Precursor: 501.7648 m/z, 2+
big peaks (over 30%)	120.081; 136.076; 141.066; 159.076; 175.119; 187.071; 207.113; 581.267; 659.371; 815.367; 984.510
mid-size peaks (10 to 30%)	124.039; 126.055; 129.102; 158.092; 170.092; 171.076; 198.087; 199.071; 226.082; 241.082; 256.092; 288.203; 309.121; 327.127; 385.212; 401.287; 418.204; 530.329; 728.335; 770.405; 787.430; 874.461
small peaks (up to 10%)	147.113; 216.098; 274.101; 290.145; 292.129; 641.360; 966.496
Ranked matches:
1) QSQEELLR, probability 99%
Modifications: none | Molecular formula: C41H71N13O16 | Precursor error: +0.9 ppm | Explained intensity: 36% | Backbone bonds with an ion: 7 of 7 | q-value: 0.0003 | Neutral mass: 1001.515 Da | Residues the ladder does not order: none
Ion assignments:
y1: 175.12
y2: 288.20
y3: 401.29
y4: 530.33
y5: 659.37
y6: 787.43
y7: 874.46
b2: 216.10
y1-NH3: 158.09
y5-H2O: 641.36
y6-NH3: 770.41
y6-H2O^2+: 385.21
b2-H2O: 198.09
b2-NH3: 199.07
b3-NH3: 327.13

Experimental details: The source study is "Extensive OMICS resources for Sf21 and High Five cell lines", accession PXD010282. Species listed for the study: Spodoptera frugiperda and Trichoplusia ni. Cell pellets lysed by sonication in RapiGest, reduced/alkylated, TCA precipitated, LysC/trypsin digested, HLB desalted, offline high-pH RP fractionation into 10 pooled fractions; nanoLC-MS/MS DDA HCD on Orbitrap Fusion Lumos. Proteins were proteolysed with trypsin. The peak lists were processed by MaxQuant, which moves fragments of known charge to their 1+ m/z.